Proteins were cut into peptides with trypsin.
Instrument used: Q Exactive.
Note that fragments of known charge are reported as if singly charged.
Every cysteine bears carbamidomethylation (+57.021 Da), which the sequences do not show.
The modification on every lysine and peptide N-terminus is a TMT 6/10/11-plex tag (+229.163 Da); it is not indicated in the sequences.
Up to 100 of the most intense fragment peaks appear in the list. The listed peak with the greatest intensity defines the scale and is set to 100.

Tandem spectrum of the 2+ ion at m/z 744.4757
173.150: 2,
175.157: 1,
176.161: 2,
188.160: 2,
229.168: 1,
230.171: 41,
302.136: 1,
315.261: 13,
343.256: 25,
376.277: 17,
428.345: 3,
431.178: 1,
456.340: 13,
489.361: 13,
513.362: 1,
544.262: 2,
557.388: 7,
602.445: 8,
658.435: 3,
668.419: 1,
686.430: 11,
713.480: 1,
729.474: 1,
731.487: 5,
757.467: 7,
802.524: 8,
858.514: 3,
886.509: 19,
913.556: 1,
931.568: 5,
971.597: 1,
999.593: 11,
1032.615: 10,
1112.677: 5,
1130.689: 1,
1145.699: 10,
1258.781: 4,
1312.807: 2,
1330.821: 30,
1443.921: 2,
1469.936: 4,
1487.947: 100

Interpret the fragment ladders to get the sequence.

For the precursor at m/z 744.4757 in charge state 2+, the neutral mass is 1486.937 Da.

Start at 19.018 (water plus a proton) and follow the y series from the C-terminus:
y1 376.277: +357.259 = K(+229.16)
y2 489.361: +113.084 = L/I
y3 602.445: +113.084 = L/I
y4 731.487: +129.042 = E
y5 802.524: +71.037 = A
y6 931.568: +129.044 = E
y7 1032.615: +101.047 = T
y8 1145.699: +113.084 = L/I
Beyond the last y ion, up to the whole peptide (MH+): 342.25 = L/I with the terminal +229.16

b series from the N-terminal end, starting value H+ (1.007):
b1 343.256: +342.249 = L/I with the terminal +229.16
b2 456.340: +113.084 = L/I
b3 557.388: +101.048 = T
b4 686.430: +129.042 = E
b5 757.467: +71.037 = A
b6 886.509: +129.042 = E
b7 999.593: +113.084 = L/I
b8 1112.677: +113.084 = L/I
The gap from the last b ion to the whole peptide (MH+, less water) is 357.26, which corresponds to K(+229.16)

With a calculated mass of 1486.938 Da, LLTEAEILK is the matched peptide. The mass differences alone cannot distinguish L from I.

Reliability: 99%
Fragment assignments: 376.277 y1, 489.361 y2, 602.445 y3, 731.487 y4, 802.524 y5, 931.568 y6, 1032.615 y7, 1145.699 y8, 343.256 b1, 456.340 b2, 557.388 b3, 686.430 b4, 757.467 b5, 886.509 b6, 999.593 b7, 1112.677 b8, 713.480 y4-H2O, 913.556 y6-H2O, 668.419 b4-H2O, 315.261 a1, 428.345 a2, 658.435 a4, 729.474 a5, 858.514 a6, 971.597 a7, 1487.947 precursor, 302.136 int(TEA), 431.178 int(TEAE), 230.171 whole tag